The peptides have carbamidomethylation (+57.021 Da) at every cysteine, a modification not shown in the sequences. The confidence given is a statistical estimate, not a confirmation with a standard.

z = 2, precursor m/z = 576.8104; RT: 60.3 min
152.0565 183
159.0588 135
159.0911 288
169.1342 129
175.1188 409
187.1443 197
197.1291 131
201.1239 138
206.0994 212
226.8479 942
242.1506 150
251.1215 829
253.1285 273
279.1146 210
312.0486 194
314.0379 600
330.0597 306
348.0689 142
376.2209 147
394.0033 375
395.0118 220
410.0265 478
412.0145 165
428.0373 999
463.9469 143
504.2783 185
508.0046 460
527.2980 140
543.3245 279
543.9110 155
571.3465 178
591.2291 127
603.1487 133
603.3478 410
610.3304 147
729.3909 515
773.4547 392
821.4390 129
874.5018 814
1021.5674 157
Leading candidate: MFTGIVQGTAK
Match probability: 99%
PTMs: none; Error: +4.7 ppm; Matched intensity: 27%; Backbone bonds with an ion: 6 of 10; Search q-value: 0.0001; Protein match: Riboflavin synthase (ribC, P0AFU8); Organism: Escherichia coli; Residues whose order the peaks leave open: G4-I5, G8-K11
Fragment assignments:
- 201.1239: y2-NH3
- 251.1215: a2
- 279.1146: b2
- 376.2209: y4
- 504.2783: y5
- 603.3478: y6
- 773.4547: y8
- 874.5018: y9
- 1021.5674: y10

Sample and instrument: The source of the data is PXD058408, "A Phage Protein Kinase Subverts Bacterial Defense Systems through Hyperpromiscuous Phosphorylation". The sample material stems from Escherichia coli. Experimental condition: material: cells. Digestion was done with trypsin. Tandem mass spectra were obtained by HCD.